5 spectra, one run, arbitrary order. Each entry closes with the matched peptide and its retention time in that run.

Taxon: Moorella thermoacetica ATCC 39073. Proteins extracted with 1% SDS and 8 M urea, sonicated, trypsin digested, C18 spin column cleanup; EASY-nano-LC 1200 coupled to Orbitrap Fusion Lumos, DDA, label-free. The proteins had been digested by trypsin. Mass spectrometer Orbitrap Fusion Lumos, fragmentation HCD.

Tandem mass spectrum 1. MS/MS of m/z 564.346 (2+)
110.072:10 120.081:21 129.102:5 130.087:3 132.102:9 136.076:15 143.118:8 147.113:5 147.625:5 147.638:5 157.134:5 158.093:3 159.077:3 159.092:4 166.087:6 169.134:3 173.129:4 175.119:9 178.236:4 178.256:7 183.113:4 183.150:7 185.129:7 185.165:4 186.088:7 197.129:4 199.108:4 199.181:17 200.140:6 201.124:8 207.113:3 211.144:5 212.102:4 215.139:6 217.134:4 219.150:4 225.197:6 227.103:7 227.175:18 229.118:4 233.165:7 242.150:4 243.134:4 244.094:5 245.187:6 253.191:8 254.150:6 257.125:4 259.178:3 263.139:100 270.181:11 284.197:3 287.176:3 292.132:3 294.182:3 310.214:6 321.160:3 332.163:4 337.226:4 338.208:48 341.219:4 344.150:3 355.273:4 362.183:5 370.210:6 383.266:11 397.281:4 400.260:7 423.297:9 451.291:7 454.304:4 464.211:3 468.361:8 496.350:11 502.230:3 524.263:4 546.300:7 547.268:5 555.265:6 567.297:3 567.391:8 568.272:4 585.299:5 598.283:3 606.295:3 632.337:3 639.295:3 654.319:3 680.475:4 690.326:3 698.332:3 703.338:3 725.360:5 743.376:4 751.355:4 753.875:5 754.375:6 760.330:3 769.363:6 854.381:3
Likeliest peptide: LLLGVLAGQPF
Match confidence: 99%
Annotation: 166.087 -> y1 | 263.139 -> y2 | 632.337 -> y6 | 227.175 -> b2 | 397.281 -> b4 | 496.350 -> b5 | 680.475 -> b7 | 502.230 -> y5-NH3 | 199.181 -> a2 | 242.150 -> LAG internal | 257.125 -> AGQ internal | 270.181 -> LGV internal | 284.197 -> LLG internal | 341.219 -> GVLA internal | 370.210 -> LAGQ internal | 383.266 -> LLGV internal | 120.081 -> immonium F
RT (min): 107.9

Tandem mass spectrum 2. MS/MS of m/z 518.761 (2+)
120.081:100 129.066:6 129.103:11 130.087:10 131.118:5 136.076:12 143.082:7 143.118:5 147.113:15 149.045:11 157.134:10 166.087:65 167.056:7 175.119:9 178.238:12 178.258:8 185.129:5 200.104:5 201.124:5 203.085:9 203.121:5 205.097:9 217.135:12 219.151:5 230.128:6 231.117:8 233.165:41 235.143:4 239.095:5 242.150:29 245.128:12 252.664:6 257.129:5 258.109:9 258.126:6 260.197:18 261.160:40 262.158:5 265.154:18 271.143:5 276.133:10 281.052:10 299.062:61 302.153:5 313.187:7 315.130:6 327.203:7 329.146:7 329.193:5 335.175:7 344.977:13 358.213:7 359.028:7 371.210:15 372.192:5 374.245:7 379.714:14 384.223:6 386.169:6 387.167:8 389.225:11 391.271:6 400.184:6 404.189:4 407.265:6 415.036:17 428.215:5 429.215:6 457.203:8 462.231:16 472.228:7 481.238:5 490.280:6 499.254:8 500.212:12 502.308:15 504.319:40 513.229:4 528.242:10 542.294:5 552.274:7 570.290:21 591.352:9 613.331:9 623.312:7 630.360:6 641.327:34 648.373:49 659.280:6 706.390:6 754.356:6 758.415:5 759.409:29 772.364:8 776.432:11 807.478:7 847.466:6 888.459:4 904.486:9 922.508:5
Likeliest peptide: AADAAGIAMVF
Match confidence: 99%
Annotation: 166.087 -> y1 | 265.154 -> y2 | 143.082 -> b2 | 258.109 -> b3 | 329.146 -> b4 | 400.184 -> b5 | 457.203 -> b6 | 570.290 -> b7 | 641.327 -> b8 | 772.364 -> b9 | 552.274 -> b7-H2O | 623.312 -> b8-H2O | 754.356 -> b9-H2O | 542.294 -> a7 | 613.331 -> a8 | 200.104 -> AAG internal | 242.150 -> AGI internal | 302.153 -> AMV internal | 313.187 -> AAGI internal | 315.130 -> DAAG internal | 120.081 -> immonium F
RT (min): 102.5

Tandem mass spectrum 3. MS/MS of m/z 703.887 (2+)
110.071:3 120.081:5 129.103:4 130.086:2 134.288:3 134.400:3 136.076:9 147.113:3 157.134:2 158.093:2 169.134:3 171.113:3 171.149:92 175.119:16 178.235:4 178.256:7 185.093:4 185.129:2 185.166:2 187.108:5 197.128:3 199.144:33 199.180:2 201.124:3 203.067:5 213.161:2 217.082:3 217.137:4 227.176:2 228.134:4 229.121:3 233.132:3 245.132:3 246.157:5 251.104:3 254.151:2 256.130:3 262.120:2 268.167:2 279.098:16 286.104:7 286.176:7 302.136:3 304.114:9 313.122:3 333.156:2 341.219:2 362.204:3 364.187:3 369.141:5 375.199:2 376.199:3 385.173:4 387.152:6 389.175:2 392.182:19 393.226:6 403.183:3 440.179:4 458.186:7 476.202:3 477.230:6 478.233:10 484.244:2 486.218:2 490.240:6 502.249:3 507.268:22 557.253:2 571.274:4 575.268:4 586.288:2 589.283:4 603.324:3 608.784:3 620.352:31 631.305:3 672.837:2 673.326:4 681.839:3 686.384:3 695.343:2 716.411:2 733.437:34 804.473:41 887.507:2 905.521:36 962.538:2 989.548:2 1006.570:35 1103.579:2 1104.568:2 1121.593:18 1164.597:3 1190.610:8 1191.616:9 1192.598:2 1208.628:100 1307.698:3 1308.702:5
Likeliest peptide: VVSN[+0.9840]TTALINFAR
Match confidence: 99%
Annotation: 175.119 -> y1 | 246.157 -> y2 | 393.226 -> y3 | 507.268 -> y4 | 620.352 -> y5 | 733.437 -> y6 | 804.473 -> y7 | 905.521 -> y8 | 1006.570 -> y9 | 1121.593 -> y10 | 1208.628 -> y11 | 1307.698 -> y12 | 199.144 -> b2 | 286.176 -> b3 | 502.249 -> b5 | 158.093 -> y1-NH3 | 376.199 -> y3-NH3 | 490.240 -> y4-NH3 | 603.324 -> y5-NH3 | 716.411 -> y6-NH3 | 887.507 -> y8-H2O | 989.548 -> y9-NH3 | 1103.579 -> y10-H2O | 1104.568 -> y10-NH3 | 1190.610 -> y11-H2O | 268.167 -> b3-H2O | 484.244 -> b5-H2O | 171.149 -> a2 | 157.134 -> AL-CO internal | 185.129 -> AL internal | 187.108 -> VS internal | 199.180 -> LI-CO internal | 203.067 -> SN[+0.9840] internal | 217.082 -> N[+0.9840]T internal | 227.176 -> LI internal | 228.134 -> IN internal | 262.120 -> NF internal | 286.104 -> SN[+0.9840]T-H2O internal | 302.136 -> VSN[+0.9840] internal | 304.114 -> SN[+0.9840]T internal | 333.156 -> NFA internal | 341.219 -> LIN internal | 403.183 -> VSN[+0.9840]T internal | 120.081 -> immonium F | 1191.616 -> y11-H2O isotope | 1308.702 -> y12 isotope
RT (min): 76.3

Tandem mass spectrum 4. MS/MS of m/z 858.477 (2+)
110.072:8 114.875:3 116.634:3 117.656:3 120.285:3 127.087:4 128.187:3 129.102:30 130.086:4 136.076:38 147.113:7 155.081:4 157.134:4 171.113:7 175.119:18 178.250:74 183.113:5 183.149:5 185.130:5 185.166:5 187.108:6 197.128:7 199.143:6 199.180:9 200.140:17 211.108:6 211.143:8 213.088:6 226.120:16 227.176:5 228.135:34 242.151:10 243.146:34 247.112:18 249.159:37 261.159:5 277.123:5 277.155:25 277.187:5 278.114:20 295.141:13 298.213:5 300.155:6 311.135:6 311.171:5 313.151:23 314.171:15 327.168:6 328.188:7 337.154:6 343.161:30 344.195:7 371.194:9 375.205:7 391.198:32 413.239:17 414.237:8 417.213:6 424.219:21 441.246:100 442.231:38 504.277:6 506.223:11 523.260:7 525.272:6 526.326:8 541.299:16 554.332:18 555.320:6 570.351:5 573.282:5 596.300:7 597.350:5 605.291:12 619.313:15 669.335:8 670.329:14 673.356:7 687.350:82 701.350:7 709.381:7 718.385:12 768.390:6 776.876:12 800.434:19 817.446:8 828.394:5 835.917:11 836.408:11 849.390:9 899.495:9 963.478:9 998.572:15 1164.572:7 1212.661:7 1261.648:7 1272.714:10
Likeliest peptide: IYNLDVVVIPTNKPM
Match confidence: 99%
Annotation: 247.112 -> y2 | 375.205 -> y3 | 687.350 -> y6 | 800.434 -> y7 | 899.495 -> y8 | 998.572 -> y9 | 1212.661 -> y11 | 277.155 -> b2 | 391.198 -> b3 | 504.277 -> b4 | 619.313 -> b5 | 718.385 -> b6 | 817.446 -> b7 | 669.335 -> y6-H2O | 670.329 -> y6-NH3 | 441.246 -> y8-H2O++ | 701.350 -> b6-NH3 | 249.159 -> a2 | 295.141 -> PTN-H2O internal | 298.213 -> VVV internal | 313.151 -> PTN internal | 314.171 -> DVV internal | 328.188 -> LDV internal | 343.161 -> NLD internal | 344.195 -> TNK internal | 413.239 -> DVVV internal | 442.231 -> NLDV internal | 506.223 -> YNLD internal | 136.076 -> immonium Y
RT (min): 90.1

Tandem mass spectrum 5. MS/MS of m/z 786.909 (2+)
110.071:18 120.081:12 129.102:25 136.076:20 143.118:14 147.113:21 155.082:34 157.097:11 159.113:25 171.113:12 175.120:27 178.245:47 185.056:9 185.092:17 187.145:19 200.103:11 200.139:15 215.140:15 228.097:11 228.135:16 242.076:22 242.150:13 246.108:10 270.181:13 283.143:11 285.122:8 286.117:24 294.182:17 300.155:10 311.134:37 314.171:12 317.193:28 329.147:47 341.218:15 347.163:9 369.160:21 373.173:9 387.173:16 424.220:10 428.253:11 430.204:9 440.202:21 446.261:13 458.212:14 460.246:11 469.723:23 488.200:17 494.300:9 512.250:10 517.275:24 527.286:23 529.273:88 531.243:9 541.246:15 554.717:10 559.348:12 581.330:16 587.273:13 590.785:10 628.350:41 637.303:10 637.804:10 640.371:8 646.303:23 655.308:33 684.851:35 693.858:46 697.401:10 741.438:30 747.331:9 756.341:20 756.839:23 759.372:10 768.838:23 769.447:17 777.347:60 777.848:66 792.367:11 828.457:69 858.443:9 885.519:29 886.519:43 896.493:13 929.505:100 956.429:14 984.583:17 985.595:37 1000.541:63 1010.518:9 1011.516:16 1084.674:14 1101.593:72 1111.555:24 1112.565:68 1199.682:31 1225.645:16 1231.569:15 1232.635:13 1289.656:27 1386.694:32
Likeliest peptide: SVPGMTATSLVPDAAR
Match confidence: 99%
Annotation: 175.120 -> y1 | 317.193 -> y3 | 529.273 -> y5 | 628.350 -> y6 | 741.438 -> y7 | 828.457 -> y8 | 929.505 -> y9 | 1000.541 -> y10 | 1101.593 -> y11 | 1232.635 -> y12 | 1289.656 -> y13 | 1386.694 -> y14 | 693.858 -> y14++ | 512.250 -> y5-NH3 | 684.851 -> y14-H2O++ | 159.113 -> a2 | 387.173 -> PGMT internal
RT (min): 66.4